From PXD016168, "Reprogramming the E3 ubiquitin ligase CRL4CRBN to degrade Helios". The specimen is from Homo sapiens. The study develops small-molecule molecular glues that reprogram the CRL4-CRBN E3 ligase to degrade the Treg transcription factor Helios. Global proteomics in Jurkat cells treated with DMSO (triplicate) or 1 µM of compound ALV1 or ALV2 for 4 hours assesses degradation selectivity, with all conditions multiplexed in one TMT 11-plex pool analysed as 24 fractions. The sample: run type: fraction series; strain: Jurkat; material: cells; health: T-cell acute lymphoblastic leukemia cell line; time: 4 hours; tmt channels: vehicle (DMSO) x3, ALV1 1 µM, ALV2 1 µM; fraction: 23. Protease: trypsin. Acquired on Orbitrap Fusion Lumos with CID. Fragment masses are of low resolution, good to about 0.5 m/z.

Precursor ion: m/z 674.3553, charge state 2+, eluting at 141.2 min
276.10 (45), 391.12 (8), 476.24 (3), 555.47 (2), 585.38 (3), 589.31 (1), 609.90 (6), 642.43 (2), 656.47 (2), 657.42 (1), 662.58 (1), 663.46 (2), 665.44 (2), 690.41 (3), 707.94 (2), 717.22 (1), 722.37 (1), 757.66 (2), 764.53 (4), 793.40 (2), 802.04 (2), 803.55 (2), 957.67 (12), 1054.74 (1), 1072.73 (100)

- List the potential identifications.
  [TMT6plex]-VLISDSLDPC[Carbamidomethyl] (high)

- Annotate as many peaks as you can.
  {"y2": 276.10, "y3": 391.12, "b3": 555.47, "b4": 642.43, "parent-H2O^2": 665.44, "b7": 957.67, "b8": 1072.73}

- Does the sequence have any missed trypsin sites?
  There are none.

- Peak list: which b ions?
  b3, b4, b7 and b8.